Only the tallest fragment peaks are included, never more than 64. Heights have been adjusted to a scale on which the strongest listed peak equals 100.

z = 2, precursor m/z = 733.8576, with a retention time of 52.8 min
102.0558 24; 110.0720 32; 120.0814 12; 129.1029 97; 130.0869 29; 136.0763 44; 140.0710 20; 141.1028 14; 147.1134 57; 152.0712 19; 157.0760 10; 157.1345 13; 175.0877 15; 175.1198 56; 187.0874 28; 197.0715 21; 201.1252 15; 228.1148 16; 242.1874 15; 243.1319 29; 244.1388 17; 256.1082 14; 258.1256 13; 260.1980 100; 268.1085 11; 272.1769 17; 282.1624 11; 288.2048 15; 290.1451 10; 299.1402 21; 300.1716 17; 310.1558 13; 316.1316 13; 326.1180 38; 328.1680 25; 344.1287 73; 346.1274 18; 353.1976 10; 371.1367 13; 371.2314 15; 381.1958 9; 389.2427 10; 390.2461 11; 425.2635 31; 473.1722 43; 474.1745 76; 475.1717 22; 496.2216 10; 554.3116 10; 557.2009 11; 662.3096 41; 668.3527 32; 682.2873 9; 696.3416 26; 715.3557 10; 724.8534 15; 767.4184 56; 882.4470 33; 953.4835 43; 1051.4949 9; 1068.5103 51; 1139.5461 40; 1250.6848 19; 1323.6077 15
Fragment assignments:
Imm-E 102.0558
Imm-H 110.0720
y1 175.1198
y2 288.2048
a2 300.1716
b2-H2O 310.1558
b2 328.1680
b3-H2O 381.1958
y3 425.2635
b4-H2O 496.2216
y4 554.3116
y5 668.3527
b6-H2O 682.2873
precursor-H2O^2 724.8534
y6 767.4184
y7 882.4470
y8 953.4835
y9-NH3 1051.4949
y9 1068.5103
y10 1139.5461
Proposed peptide: [Formyl]-LWADADVNEHLR - 0.65

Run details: The study's record names Candidatus Kuenenia stuttgartensis and Candidatus Brocadia sapporoensis. The sample: material: enrichment culture biomass. Proteolytic enzyme: trypsin. Peptides were fragmented with HCD and the spectra were recorded on Q Exactive.